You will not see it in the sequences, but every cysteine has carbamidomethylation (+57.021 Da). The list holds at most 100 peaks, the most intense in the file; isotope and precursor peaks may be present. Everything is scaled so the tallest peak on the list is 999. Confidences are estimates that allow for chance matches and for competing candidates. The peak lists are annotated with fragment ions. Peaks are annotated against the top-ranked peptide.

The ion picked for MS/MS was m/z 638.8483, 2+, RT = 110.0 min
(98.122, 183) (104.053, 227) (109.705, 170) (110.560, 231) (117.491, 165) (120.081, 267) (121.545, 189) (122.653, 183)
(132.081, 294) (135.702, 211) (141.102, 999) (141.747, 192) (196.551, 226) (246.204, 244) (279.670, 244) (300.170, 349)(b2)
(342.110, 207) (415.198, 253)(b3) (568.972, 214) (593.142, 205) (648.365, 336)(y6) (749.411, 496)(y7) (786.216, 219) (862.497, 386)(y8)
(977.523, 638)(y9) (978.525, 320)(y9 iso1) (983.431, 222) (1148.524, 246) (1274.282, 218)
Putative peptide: LWDLTTGLTTR, probability 90%
Mods: none | Formula: C57H93N15O18 | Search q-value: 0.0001

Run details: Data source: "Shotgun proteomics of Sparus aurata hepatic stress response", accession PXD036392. The sample was obtained from Sparus aurata. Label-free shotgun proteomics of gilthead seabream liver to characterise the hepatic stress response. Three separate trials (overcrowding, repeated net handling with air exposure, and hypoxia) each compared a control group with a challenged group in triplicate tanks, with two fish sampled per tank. Sample details: material: liver; trial: overcrowding; time: 54 days. Proteins were subjected to digestion with trypsin. Recorded on Q Exactive.